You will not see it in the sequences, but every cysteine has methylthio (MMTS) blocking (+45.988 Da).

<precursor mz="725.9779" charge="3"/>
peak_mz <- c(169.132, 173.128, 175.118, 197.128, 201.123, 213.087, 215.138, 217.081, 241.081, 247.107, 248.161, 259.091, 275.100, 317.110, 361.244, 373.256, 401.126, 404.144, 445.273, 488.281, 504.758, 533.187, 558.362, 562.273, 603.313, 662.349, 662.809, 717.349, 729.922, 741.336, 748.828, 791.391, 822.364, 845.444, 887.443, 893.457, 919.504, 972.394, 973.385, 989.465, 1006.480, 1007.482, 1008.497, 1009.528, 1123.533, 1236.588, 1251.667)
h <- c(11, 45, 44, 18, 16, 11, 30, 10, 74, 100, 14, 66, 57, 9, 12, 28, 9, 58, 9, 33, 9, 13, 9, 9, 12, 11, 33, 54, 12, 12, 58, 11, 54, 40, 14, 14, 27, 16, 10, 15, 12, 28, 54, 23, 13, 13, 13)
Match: (pyro)-QYEEFGDSNDYKNDDVVR
Conf.: 99%
Modifications: cyclisation to pyroglutamate on the N-terminus
Molecular formula: C93H130N24O37
Precursor mass error: +4.1 ppm
Explained intensity: 66%
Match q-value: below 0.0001
From protein: Low-affinity Fe(2+) transport protein (FET4, P40988)
Position in protein: 28-45
Protein's organism: Saccharomyces cerevisiae
Residues the ladder does not order: Q1-Y2, G6-D7, S8-N9
Assignments:
m/z 175.12: y(1)
m/z 373.26: y(3)
m/z 488.28: y(4)
m/z 603.31: y(5)
m/z 717.35: y(6)
m/z 845.44: y(7)
m/z 1008.50: y(8)
m/z 504.76: y(8)²⁺
m/z 1123.53: y(9)
m/z 562.27: y(9)²⁺
m/z 662.81: y(11)²⁺
m/z 748.83: y(13)²⁺
m/z 822.36: y(14)²⁺
m/z 275.10: b(2)
m/z 404.14: b(3)
m/z 533.19: b(4)
m/z 247.11: a(2)
m/z 241.08: internal-EE-H2O
m/z 259.09: internal-EE
m/z 317.11: internal-DSN

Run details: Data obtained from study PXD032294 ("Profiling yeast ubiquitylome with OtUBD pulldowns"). organism=Saccharomyces cerevisiae. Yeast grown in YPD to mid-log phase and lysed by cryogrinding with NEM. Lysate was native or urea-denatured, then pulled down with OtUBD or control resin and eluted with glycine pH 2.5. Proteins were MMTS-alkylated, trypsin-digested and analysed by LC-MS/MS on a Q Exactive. Sample details: material: whole cell lysate, affinity pulldown eluate; medium: YPD; time: mid-exponential phase. Protein cleavage by trypsin. Measurements were performed with Q Exactive as the instrument.